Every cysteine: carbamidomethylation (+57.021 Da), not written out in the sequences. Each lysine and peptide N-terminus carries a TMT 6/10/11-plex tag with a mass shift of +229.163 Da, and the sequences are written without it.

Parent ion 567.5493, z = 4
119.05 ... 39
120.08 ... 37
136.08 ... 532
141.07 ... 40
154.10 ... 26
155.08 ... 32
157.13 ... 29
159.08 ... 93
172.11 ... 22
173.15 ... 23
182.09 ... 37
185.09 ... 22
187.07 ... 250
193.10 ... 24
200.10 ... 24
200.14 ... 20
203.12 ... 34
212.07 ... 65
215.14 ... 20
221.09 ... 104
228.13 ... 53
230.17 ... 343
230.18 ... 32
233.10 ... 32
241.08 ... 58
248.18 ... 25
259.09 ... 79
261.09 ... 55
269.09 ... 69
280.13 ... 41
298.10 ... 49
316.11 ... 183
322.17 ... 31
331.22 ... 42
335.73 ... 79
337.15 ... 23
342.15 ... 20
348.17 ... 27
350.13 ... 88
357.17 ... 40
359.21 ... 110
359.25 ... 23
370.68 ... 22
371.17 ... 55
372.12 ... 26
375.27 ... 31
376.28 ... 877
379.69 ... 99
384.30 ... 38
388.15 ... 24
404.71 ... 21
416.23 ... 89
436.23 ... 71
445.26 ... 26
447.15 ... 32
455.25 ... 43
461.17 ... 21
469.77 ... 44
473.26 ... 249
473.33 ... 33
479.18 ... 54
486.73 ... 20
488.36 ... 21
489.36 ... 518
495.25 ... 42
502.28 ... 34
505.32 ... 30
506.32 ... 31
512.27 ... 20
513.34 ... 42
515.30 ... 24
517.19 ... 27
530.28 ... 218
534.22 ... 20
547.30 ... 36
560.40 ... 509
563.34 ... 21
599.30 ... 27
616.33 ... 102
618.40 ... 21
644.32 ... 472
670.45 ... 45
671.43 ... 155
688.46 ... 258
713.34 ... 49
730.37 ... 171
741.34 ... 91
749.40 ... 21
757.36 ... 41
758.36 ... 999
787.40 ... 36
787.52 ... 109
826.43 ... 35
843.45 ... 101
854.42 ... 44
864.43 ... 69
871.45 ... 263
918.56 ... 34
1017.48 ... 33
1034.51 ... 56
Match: EGGGNNLYGEEMVQALK (near certain, 99%)
Modified residues: only the fixed ones; Share of listed intensity explained: 81%; Cleavages seen: 14 of 16; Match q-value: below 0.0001; Organism: Homo sapiens; Measured neutral mass: 2266.168 Da
Labelled peaks:
mz,ion
136.08,Y immonium
159.08,internal GE-CO
172.11,internal QA-CO
187.07,internal GE
193.10,internal YG-CO
200.10,internal QA
200.14,internal NL-CO
221.09,internal YG
228.13,internal NL
230.17,tag ion
233.10,internal EM-CO
241.08,internal EE-H2O
259.09,internal EE
261.09,internal EM
298.10,internal GEE-H2O
316.11,internal GEE
331.22,a1+
350.13,internal YGE
359.21,b1+
359.25,y1-NH3+
376.28,y1+
416.23,b2+
445.26,a3+
447.15,internal GEEM
455.25,b3-H2O+
473.26,b3+
479.18,internal YGEE
489.36,y2+
502.28,a4+
512.27,b4-H2O+
515.30,y7-H2O++
530.28,b4+
560.40,y3+
616.33,a5+
644.32,b5+
670.45,y4-H2O+
671.43,y4-NH3+
688.46,y4+
730.37,a6+
741.34,b6-NH3+
758.36,b6+
787.52,y5+
843.45,a7+
854.42,b7-NH3+
871.45,b7+
918.56,y6+
1017.48,b8-NH3+
1034.51,b8+

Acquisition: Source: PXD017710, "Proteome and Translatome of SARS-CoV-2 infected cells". The sample under study is from Homo sapiens. Human cells were infected with SARS-CoV-2 and their proteome and translatome were profiled at 2, 6, 10 and 24 hours after infection. Samples were multiplexed with TMT labelling, with a bridge channel of control sample, and the pooled multiplex was fractionated by high-pH reversed-phase chromatography. Conditions of this sample: run type: fraction series; material: cells; fraction: 3. Digest: trypsin. Note that the data were acquired on Q Exactive HF with HCD fragmentation.